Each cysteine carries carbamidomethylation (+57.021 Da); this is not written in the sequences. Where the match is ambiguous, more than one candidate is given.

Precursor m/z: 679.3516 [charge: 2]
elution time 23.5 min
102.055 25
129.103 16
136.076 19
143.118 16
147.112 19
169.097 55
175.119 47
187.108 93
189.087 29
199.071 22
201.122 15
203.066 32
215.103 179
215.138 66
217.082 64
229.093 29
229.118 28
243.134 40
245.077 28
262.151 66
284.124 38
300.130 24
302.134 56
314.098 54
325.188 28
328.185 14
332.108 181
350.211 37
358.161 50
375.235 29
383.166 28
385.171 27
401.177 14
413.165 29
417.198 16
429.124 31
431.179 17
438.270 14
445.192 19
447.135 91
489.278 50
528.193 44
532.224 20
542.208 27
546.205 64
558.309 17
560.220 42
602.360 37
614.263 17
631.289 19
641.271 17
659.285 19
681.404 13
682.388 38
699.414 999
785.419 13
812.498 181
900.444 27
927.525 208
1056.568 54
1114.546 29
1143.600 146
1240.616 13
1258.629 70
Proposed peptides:
  VDSEDLPLNISR	70%
  VDSEDIPLNLSR	25%
The sequence fits with Ile and with Leu.
Annotation under the best match: 102.055 imm(E), 175.119 y1, 187.108 a2, 189.087 internal-SE-CO, 199.071 internal-SE-H2O, 201.122 internal-IS, 203.066 internal-DS, 215.103 b2, 217.082 internal-SE, 229.118 internal-DL, 245.077 internal-ED, 262.151 y2, 284.124 b3-H2O, 302.134 b3, 314.098 internal-DSE-H2O, 325.188 internal-PLN, 332.108 internal-DSE, 350.211 y6++, 358.161 internal-EDL, 375.235 y3, 413.165 b4-H2O, 431.179 b4, 438.270 internal-LPLN, 445.192 internal-SEDL, 447.135 internal-DSED, 489.278 y4, 528.193 b5-H2O, 546.205 b5, 602.360 y5, 631.289 a6, 641.271 b6-H2O, 659.285 b6, 681.404 y6-H2O, 682.388 y6-NH3, 699.414 y6, 812.498 y7, 927.525 y8, 1056.568 y9, 1143.600 y10, 1240.616 y11-H2O, 1258.629 y11

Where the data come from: Organism: Homo sapiens. Cells lysed in 8 M urea, 50 mM NH4HCO3 and 5 mM IAA; sequential Lys-C/trypsin in-solution digestion; C18 Sep-Pak cleanup; 24 fractions; LC-MS/MS on Q Exactive; Mascot search against Swiss-Prot. Recorded for this sample: run type: fraction series; strain: Hep3B; material: cells; health: hepatocellular carcinoma; method: Q Exactive, data-dependent LC-MS/MS; fraction: fraction 24. The fragmentation method was HCD.